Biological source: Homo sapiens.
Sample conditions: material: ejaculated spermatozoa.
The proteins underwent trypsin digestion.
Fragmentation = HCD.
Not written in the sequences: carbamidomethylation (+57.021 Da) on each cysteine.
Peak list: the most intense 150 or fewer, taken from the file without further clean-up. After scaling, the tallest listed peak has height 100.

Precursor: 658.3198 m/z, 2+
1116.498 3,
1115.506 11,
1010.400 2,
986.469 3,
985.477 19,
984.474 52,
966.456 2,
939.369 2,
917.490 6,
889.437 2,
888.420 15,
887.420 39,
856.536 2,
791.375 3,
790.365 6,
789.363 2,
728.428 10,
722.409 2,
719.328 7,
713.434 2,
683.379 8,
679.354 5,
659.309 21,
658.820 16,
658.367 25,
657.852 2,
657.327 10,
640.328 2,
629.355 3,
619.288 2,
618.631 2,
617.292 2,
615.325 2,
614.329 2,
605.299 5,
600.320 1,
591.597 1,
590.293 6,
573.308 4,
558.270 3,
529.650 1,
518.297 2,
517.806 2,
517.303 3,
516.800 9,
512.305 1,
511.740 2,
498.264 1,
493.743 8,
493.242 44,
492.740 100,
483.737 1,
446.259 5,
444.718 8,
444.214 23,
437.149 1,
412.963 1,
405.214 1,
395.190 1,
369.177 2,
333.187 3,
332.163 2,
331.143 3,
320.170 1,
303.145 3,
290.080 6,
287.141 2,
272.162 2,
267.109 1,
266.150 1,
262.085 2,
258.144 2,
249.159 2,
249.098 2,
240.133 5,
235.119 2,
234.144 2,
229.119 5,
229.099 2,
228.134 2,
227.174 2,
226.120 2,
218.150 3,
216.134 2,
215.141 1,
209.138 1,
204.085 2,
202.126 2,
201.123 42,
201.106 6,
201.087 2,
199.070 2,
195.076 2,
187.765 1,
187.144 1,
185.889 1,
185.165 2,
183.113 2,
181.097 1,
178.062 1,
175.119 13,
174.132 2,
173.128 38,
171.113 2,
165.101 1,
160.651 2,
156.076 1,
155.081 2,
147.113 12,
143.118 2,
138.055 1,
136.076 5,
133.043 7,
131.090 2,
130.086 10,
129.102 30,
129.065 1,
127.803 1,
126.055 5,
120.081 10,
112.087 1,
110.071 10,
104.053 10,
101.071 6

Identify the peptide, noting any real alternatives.
TVMPPAEQEASR
How sure: firm, 99%
Other candidates: -

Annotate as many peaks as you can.
ion	m/z
y1	175.119
y3	333.187
y5	590.293
y6	719.328
y7	790.365
y8	887.420
y8^2	444.214
y9	984.474
y9^2	492.740
y10	1115.506
b2	201.123
b3	332.163
y9-H2O	966.456
y9-H2O^2	483.737
b2-H2O	183.113
a2	173.128
internal AE	201.087
internal MP-CO	201.106
internal MP	229.099
internal PPA	266.150
internal PPAE	395.190
imm Q	101.071
imm M	104.053
imm R-NH3	112.087
a2+i	174.132
b2+i	202.126
y8^2+i	444.718
y9^2+i	493.242
y9^2+2i	493.743
y7+i	791.375
y8+i	888.420
y9+i	985.477

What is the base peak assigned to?
The ion y9^2 accounts for m/z 492.740: the last 9 residues (PPAEQEASR), charge 2+.

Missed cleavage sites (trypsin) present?
Missed cleavages: none.

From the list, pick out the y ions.
y1, y3, y5, y6, y7, y8, y9 and y10.

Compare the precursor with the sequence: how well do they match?
Calculated m/z 658.3192 implies an error of +0.9 ppm.